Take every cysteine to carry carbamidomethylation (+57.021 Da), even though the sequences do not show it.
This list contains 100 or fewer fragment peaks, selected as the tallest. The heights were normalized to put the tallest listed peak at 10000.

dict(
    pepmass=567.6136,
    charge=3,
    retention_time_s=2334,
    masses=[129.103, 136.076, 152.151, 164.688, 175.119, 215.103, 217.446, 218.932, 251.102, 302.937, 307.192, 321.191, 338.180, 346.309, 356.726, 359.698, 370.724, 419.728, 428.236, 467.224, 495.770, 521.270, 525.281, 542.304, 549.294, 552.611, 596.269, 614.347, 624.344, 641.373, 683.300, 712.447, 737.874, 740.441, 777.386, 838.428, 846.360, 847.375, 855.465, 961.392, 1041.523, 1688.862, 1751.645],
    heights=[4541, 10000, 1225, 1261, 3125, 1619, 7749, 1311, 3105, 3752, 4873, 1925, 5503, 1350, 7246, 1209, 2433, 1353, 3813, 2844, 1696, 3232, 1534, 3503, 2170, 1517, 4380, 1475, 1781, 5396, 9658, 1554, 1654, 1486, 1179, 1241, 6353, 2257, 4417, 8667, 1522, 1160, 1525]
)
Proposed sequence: KARGEVVDYSEQ[Deamidated]YR, very strong
Modified residues: deamidation on Q12; Monoisotopic mass: 1699.8166 Da; Precursor error: +1.4 ppm; Intensity explained: 60%; Observed mass: 1699.819 Da; Residues whose order the peaks leave open: K1-E5
Peak assignments:
136.076,immonium Y
175.119,y1
215.103,int VD
251.102,int YS
321.191,b6++
338.180,y2
370.724,b7++
419.728,b8-NH3++
428.236,b8++
467.224,y3
525.281,b5-NH3
542.304,b5
596.269,y4
624.344,b6-NH3
641.373,b6
683.300,y5
712.447,a7
740.441,b7
846.360,y6
855.465,b8
961.392,y7

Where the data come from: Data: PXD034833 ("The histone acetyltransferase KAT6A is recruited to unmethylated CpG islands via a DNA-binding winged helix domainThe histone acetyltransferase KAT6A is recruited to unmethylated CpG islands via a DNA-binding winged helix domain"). Source species: Homo sapiens. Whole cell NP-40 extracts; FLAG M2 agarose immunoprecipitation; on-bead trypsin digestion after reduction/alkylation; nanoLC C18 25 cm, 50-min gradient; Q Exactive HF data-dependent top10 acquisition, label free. Digestion enzyme: trypsin. The instrument in this experiment was Q Exactive HF; ions were fragmented by HCD.